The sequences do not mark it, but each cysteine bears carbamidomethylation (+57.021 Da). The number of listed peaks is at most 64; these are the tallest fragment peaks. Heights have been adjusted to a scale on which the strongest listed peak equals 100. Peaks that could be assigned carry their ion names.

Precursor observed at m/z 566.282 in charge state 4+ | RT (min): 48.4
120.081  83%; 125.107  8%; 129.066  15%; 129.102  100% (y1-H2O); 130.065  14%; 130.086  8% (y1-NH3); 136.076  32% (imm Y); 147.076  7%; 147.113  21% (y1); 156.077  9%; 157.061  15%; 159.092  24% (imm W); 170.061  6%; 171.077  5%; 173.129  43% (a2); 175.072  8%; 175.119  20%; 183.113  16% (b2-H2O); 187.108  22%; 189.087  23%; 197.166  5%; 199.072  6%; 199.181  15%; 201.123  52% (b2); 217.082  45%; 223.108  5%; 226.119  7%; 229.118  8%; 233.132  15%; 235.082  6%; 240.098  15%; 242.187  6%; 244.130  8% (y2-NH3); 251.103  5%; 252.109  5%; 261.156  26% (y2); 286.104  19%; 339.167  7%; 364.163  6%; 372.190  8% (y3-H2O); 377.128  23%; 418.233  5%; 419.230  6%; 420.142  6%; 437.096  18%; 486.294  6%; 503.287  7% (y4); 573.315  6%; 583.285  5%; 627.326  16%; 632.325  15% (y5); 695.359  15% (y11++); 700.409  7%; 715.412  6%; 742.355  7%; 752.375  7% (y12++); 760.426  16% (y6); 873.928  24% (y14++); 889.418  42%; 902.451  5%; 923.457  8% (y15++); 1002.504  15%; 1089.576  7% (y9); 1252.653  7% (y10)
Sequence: LSSEVGWNHYDTIKELENK
Estimated probability: 0.99
Other contenders: none close
Chemical formula: C100H152N26O34 | Monoisotopic mass: 2261.0964 Da | Explained intensity: 43% | Protein: Large ribosomal subunit protein uL13z (RPL13AA, Q9SFU1) | Organism: Arabidopsis thaliana | Measured neutral mass: 2261.099 Da | Residues whose order the peaks leave open: L1-S2, S3-E4, G6-W7, D11-I13, L16-E17

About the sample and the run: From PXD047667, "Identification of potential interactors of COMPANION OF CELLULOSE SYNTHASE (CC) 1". Taxon: Arabidopsis thaliana. Sample conditions: material: seedlings; time: 10 days growth; medium: liquid half-strength Murashige and Skoog with 1% sucrose; extract: microsomal fraction, anti-GFP immunoprecipitation. Proteolytic enzyme: trypsin. Acquisition: HCD on Q Exactive HF.